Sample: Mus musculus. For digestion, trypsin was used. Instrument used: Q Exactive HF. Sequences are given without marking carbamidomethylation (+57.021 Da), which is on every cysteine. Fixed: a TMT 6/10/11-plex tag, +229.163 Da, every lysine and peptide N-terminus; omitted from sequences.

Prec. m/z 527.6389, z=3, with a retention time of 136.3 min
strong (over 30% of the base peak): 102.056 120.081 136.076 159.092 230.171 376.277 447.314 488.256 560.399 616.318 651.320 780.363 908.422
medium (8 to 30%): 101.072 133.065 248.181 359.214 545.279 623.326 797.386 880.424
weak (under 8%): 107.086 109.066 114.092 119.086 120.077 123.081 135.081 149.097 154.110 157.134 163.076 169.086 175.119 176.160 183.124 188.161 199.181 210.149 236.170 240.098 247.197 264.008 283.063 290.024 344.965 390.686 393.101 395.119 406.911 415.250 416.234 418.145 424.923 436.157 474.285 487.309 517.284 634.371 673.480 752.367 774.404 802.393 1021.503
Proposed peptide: Q(deam)EYEQLIAK
Assignment confidence: 99%
Next best: none in contention
Modifications: deamidation on Q1
Monoisotopic mass: 1579.8863 Da
Species: Homo sapiens
Order taken from the database: none
Interpreted peaks: 101.072 -> immonium Q, 102.056 -> immonium E, 136.076 -> immonium Y, 230.171 -> whole tag, 359.214 -> b(1), 376.277 -> y(1), 447.314 -> y(2), 488.256 -> b(2), 560.399 -> y(3), 623.326 -> a(3), 651.320 -> b(3), 673.480 -> y(4), 752.367 -> a(4), 780.363 -> b(4), 880.424 -> a(5), 908.422 -> b(5), 1021.503 -> b(6)